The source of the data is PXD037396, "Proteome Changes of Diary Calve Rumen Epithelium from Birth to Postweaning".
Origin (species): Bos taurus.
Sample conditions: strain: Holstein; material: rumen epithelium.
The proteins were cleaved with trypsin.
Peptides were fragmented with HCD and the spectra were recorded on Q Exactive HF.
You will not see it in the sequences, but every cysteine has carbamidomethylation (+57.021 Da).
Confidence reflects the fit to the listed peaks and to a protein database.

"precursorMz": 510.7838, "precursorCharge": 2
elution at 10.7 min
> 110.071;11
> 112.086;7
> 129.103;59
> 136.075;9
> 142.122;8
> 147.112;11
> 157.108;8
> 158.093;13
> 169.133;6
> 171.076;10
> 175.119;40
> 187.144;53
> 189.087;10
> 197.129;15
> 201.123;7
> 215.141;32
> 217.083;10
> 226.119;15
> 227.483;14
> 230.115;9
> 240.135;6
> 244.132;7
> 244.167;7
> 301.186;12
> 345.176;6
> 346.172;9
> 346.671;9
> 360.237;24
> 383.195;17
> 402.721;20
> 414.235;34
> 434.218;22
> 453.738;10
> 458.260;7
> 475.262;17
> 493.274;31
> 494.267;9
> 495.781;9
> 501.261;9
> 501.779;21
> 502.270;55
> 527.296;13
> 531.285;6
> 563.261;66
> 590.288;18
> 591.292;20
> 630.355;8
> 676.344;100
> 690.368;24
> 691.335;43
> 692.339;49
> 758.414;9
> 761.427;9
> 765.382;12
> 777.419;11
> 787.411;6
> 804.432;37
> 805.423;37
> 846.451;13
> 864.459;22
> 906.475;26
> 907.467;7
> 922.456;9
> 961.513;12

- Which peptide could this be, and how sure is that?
  RSSPVYVGR - near certain

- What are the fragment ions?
  175.119 y1, 494.267 y4, 777.419 y7, 864.459 y8, 527.296 b5, 690.368 b6, 846.451 b8, 157.108 y1-18, 158.093 y1-17, 501.779 precursor-18^2+, 502.270 precursor-17^2+, 112.086 imm(R-17), 136.075 imm(Y)

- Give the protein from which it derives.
  Protein-glutamine gamma-glutamyltransferase 2 (TGM2, P51176), residues 214 to 222.

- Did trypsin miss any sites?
  1, namely after R1.